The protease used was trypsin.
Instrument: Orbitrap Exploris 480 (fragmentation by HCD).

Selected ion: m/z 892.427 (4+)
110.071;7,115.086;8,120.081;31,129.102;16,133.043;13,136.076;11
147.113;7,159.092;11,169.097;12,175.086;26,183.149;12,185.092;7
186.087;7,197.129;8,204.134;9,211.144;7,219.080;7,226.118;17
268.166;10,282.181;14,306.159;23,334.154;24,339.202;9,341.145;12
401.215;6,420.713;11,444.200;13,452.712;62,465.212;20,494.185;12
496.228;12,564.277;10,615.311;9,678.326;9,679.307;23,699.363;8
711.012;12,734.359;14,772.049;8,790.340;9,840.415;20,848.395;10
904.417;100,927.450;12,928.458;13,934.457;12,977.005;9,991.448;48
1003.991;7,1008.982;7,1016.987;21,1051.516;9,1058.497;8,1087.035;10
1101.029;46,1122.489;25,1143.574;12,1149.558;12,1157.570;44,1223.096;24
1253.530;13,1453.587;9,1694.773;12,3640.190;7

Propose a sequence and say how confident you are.
FWC[Carbamidomethyl]TWQTDRGDKLPLGAPALMMSPQDVNM[Oxidation]GK
Posterior probability: 99%

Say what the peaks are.
* 120.081 = imm(F)
* 129.102 = y1-H2O
* 133.043 = imm(C(cam))
* 147.113 = y1
* 159.092 = imm(W)
* 169.097 = int. AP
* 183.149 = int. LP-CO
* 185.092 = int. SP
* 204.134 = y2
* 211.144 = int. LP
* 219.080 = int. MS
* 226.118 = int. PQ
* 268.166 = int. PLG
* 282.181 = int. PAL
* 306.159 = a2
* 334.154 = b2
* 339.202 = int. PLGA
* 341.145 = int. PQD
* 401.215 = y4-CH4SO
* 420.713 = y8-CH4SO^2+
* 444.200 = y8-NH3^2+
* 452.712 = y8^2+
* 465.212 = y4
* 494.185 = b3
* 496.228 = y9^2+
* 564.277 = y5
* 615.311 = y6-CH4SO
* 678.326 = b17^3+
* 679.307 = y6
* 734.359 = b19^3+
* 772.049 = b20^3+
* 790.340 = y7-NH3
* 840.415 = y8-CH4SO
* 904.417 = y8
* 927.450 = y9-CH4SO
* 928.458 = y9-CH4SO isotope
* 991.448 = y9
* 1016.987 = b17^2+
* 1058.497 = y10-CH4SO
* 1101.029 = b19^2+
* 1122.489 = y10
* 1143.574 = y22^2+
* 1157.570 = b20^2+
* 1223.096 = b21^2+
* 1253.530 = y11
* 1453.587 = b11
* 1694.773 = b13